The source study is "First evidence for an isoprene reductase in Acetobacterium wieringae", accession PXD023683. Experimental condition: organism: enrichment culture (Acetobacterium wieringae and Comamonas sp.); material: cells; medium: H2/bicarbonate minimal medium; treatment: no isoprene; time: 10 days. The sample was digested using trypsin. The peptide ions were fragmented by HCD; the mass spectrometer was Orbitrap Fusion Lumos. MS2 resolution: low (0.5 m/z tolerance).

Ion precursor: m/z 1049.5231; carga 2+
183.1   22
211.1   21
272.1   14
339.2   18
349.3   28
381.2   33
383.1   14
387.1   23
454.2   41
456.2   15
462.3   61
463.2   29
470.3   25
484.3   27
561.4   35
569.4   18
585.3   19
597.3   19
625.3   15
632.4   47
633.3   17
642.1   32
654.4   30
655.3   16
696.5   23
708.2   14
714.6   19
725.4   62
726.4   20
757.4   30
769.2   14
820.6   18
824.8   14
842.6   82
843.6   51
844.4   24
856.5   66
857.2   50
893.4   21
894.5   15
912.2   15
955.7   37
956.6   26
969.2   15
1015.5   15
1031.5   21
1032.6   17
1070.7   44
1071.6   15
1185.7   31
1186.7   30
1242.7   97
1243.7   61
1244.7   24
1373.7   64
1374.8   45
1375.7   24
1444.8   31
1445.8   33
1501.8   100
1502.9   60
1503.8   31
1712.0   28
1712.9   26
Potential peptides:
* DGVDPIGAMGN(+0.98)DIPLAVLSDK	90%
Intensity explained: 65%
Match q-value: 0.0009
Neutral mass: 2097.032 Da
Ions assigned:
272.1	b3
349.3	y3
387.1	b4
456.2	a5
462.3	y4
484.3	b5
561.4	y5
569.4	a6
597.3	b6
632.4	y6
633.3	y6 isotope
654.4	b7
655.3	b7 isotope
725.4	b8
726.4	b8 isotope
842.6	y8
843.6	y8 isotope
856.5	b9
955.7	y9
956.6	y9 isotope
1070.7	y10
1071.6	y10 isotope
1185.7	y11
1242.7	y12
1243.7	y12 isotope
1373.7	y13
1374.8	y13 isotope
1444.8	y14
1445.8	y14 isotope
1501.8	y15
1502.9	y15 isotope
1712.0	y17
1712.9	y17 isotope